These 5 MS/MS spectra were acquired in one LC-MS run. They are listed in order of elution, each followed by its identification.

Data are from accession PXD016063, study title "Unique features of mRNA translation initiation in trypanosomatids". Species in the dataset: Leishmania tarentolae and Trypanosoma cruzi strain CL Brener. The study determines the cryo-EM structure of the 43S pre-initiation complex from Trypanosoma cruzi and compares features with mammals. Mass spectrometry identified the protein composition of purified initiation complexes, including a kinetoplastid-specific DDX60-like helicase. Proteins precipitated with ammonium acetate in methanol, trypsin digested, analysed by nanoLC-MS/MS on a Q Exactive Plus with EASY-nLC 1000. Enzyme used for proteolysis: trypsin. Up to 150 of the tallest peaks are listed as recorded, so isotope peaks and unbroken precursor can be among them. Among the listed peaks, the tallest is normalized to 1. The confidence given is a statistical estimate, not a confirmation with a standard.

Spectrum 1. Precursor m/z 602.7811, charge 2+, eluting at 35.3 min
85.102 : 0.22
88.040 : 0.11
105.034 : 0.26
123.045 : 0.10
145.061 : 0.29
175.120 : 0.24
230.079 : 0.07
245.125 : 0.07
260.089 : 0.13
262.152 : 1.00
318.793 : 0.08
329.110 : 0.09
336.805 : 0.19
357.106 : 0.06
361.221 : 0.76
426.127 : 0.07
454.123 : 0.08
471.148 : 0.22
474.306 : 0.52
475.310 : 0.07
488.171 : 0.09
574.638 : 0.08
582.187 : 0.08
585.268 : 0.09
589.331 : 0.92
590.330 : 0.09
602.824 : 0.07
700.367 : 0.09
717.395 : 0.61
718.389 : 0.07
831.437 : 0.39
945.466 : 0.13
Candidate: SGDNNQDLVSR
Certainty: near certain, 99%
Modified residues: none
Calculated monoisotopic mass: 1203.5480 Da
Peaks accounted for: y2+ 262.15, y5+ 589.33, y3+ 361.22, y6+ 717.40, y4+ 474.31, y7+ 831.44, b2+ 145.06, y1+ 175.12, b5-NH3+ 471.15, b3+ 260.09, immonium D 88.04, y6-NH3+ 700.37, y5+ 13C 590.33, b5+ 488.17, y4+ 13C 475.31, y2-NH3+ 245.13, DN internal 230.08, b4-NH3+ 357.11

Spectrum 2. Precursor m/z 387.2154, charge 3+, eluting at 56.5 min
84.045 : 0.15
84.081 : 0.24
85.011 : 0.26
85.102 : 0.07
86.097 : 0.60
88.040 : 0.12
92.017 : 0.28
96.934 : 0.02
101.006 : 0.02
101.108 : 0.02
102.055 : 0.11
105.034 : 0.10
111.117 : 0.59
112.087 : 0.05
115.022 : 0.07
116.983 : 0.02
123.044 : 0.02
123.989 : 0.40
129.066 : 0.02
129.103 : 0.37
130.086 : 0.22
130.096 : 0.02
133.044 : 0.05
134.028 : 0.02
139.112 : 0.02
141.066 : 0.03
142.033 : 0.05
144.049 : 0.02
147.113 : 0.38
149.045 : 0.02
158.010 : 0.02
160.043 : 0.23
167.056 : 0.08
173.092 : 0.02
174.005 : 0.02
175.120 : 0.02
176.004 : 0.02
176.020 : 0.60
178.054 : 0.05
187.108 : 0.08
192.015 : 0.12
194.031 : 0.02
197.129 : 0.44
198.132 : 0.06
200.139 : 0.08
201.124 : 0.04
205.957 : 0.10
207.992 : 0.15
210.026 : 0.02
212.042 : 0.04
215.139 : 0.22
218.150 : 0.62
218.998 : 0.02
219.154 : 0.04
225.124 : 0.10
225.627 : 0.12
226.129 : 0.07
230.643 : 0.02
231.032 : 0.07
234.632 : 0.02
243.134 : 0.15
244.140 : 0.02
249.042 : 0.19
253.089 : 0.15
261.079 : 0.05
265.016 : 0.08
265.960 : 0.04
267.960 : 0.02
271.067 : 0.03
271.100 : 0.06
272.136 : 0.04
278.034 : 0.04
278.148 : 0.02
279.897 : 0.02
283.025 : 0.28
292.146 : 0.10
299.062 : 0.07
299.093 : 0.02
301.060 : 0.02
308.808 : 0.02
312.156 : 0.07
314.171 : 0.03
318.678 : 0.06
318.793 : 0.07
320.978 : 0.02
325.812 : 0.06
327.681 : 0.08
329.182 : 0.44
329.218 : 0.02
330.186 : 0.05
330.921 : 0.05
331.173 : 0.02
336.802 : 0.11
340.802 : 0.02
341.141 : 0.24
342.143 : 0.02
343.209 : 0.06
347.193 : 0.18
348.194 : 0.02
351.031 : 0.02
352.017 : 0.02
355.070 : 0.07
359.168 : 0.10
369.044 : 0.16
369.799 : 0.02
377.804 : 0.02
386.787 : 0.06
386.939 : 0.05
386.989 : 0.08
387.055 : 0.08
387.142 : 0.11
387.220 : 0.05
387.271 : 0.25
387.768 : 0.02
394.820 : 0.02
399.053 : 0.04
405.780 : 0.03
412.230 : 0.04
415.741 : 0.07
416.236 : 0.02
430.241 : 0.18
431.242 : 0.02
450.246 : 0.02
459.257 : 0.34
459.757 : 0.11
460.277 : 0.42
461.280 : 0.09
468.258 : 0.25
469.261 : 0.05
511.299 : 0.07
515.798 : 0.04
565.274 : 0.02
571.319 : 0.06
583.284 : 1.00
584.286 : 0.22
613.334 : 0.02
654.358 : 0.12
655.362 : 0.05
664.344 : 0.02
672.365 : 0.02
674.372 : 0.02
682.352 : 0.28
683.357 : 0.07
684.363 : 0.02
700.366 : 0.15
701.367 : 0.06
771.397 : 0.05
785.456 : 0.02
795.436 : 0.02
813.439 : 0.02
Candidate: ELSRDVLEAK
Certainty: near certain, 99%
Modified residues: none
Calculated monoisotopic mass: 1158.6245 Da
Peaks accounted for: b5-H2O+ 583.28, y2+ 218.15, immonium L/I 86.10, y3-H2O+ 329.18, y4+ 460.28, y1+ 147.11, y1-H2O+ 129.10, y8++ 459.26, b6-H2O+ 682.35, b4-H2O+ 468.26, immonium K-NH3 84.08, y1-NH3+ 130.09, a2+ 215.14, b5-H2O+ 13C 584.29, y3+ 347.19, b6+ 700.37, b2+ 243.13, immonium E-H2O 84.05, immonium D 88.04, a1+ 102.06, y8++ 13C 459.76, b2-H2O+ 225.12, b5-H2O++ 292.15, SRD internal 359.17, y4+ 13C 461.28, y2-H2O+ 200.14, b6-H2O+ 13C 683.36, SR-H2O internal 226.13, b3-H2O+ 312.16, y7++ 415.74, b6+ 13C 701.37, b4-H2O+ 13C 469.26, y3-H2O+ 13C 330.19, immonium R-NH3 112.09, y2+ 13C 219.15, RD internal 272.14, y2-NH3+ 201.12, y9++ 515.80, LEA internal 314.17, y3+ 13C 348.19, b4-H2O++ 234.63, a6+ 672.37, y4++ 230.64, SR internal 244.14, y6+ 674.37, b7-H2O+ 795.44, b6-H2O+ 13C2 684.36, immonium K 101.11

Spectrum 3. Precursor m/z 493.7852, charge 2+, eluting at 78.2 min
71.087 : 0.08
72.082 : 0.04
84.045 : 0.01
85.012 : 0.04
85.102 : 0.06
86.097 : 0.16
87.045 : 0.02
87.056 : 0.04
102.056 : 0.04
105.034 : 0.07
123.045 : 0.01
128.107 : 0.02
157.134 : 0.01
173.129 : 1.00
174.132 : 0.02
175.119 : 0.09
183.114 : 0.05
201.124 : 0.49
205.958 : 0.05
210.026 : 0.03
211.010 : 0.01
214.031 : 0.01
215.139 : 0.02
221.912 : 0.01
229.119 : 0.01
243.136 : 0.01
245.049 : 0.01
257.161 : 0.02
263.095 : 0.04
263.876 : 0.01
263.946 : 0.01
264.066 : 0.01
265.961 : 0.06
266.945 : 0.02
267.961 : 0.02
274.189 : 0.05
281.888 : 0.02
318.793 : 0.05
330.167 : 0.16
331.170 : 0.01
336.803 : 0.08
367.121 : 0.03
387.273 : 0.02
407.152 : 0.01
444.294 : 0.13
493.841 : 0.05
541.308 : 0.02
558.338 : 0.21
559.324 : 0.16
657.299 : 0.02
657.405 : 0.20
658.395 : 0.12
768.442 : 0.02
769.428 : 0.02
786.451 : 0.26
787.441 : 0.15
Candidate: SLEVNGLVR
Certainty: near certain, 99%
Modified residues: none
Calculated monoisotopic mass: 985.5556 Da
Peaks accounted for: a2+ 173.13, b2+ 201.12, y7+ 786.45, y5+ 558.34, y6+ 657.41, b3+ 330.17, immonium L/I 86.10, y4+ 444.29, y1+ 175.12, b2-H2O+ 183.11, y2+ 274.19, immonium E 102.06, immonium V 72.08, immonium N 87.06, a2+ 13C 174.13, y3+ 387.27, y5-NH3+ 541.31, y7-NH3+ 769.43, y2-NH3+ 257.16, y7-H2O+ 768.44, LE-CO internal 215.14, LE internal 243.14, b3+ 13C 331.17, EV internal 229.12, immonium E-H2O 84.05

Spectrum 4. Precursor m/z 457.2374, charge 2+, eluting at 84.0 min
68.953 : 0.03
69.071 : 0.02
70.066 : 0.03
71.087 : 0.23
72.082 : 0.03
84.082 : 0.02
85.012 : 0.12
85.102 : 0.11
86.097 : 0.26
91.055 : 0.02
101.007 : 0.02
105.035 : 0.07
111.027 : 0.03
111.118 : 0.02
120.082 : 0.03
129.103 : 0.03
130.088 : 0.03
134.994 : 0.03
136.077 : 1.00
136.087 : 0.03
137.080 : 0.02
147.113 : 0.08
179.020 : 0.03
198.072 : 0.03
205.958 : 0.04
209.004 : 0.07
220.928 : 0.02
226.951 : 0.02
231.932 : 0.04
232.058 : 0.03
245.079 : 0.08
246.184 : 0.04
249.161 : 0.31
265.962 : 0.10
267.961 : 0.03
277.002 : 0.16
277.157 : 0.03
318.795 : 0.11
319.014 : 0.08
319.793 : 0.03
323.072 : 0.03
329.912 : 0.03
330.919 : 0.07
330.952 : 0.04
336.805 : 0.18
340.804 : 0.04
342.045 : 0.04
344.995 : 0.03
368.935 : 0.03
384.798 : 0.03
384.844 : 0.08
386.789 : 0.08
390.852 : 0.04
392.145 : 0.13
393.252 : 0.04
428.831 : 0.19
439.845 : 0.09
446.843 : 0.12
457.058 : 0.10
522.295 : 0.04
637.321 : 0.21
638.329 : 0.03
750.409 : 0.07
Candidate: YLDEFVK
Certainty: near certain, 99%
Modified residues: none
Calculated monoisotopic mass: 912.4593 Da
Peaks accounted for: immonium Y 136.08, a2+ 249.16, immonium L/I 86.10, y5+ 637.32, DEF internal 392.15, DE internal 245.08, y1+ 147.11, y6+ 750.41, y3+ 393.25, y2+ 246.18, y4+ 522.30, immonium F 120.08, immonium V 72.08, y1-H2O+ 129.10, y1-NH3+ 130.09, y5+ 13C 638.33, b2+ 277.16, immonium K-NH3 84.08, immonium Y 13C 137.08

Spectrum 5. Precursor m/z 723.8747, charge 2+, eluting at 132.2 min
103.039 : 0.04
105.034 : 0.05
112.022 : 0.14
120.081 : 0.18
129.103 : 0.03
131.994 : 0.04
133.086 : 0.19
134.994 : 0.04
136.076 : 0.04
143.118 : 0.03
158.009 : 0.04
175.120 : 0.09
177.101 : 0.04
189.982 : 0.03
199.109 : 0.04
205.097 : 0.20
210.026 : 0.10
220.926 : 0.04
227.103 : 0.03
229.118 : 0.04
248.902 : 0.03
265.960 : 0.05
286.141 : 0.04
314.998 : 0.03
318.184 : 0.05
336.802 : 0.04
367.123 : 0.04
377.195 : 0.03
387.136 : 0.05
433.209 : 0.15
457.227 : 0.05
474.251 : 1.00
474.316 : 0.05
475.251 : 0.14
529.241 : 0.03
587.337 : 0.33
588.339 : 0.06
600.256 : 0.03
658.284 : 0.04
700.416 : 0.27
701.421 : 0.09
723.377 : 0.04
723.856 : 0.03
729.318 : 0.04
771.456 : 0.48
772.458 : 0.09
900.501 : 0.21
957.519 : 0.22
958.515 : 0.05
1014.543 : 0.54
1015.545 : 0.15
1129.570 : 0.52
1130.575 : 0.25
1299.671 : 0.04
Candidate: FGLDGGEALIPAMR
Certainty: near certain, 99%
Modified residues: none
Calculated monoisotopic mass: 1445.7337 Da
Peaks accounted for: y4+ 474.25, y10+ 1014.54, y11+ 1129.57, y7+ 771.46, y5+ 587.34, y6+ 700.42, y11+ 13C 1130.58, y9+ 957.52, y8+ 900.50, b2+ 205.10, immonium F 120.08, b4+ 433.21, y10+ 13C 1015.55, y4+ 13C 475.25, y7+ 13C 772.46, y1+ 175.12, y6+ 13C 701.42, y5+ 13C 588.34, b3+ 318.18, y9+ 13C 958.52, y4-NH3+ 457.23, GLD internal 286.14, y13+ 1299.67, b8-H2O+ 729.32, b7-H2O+ 658.28, a2+ 177.10, LD internal 229.12, b6-H2O+ 529.24, y3+ 377.20